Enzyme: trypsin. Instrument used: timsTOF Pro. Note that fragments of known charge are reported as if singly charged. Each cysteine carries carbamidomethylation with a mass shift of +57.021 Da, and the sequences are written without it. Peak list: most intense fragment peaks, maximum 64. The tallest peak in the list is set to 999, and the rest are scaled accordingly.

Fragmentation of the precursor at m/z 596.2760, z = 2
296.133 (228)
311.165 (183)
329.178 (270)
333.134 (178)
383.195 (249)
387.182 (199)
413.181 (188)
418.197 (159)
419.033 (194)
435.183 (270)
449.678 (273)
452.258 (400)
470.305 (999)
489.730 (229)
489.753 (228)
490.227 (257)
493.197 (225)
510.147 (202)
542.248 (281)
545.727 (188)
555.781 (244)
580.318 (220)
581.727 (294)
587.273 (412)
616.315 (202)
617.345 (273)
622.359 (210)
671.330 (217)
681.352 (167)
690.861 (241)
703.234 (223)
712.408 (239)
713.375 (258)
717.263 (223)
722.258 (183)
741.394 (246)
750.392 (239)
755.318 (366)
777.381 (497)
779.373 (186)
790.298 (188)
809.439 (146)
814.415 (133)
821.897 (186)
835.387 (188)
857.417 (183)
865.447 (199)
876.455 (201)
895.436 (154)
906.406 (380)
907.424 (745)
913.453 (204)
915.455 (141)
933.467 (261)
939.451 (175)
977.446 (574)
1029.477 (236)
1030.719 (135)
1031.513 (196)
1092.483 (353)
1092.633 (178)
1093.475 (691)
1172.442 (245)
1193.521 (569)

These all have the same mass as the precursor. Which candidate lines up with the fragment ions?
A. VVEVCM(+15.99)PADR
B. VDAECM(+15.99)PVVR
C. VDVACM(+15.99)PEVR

B fits best.

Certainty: very high
Peaks accounted for: 470.305 y_4; 977.446 y_8; 777.381 y_6; 587.273 parent-H2O²⁺; 906.406 y_7; 1092.483 y_9; 617.345 y_5; 713.375 y_6-CH4SO; 913.453 y_8-CH4SO; 722.258 b_6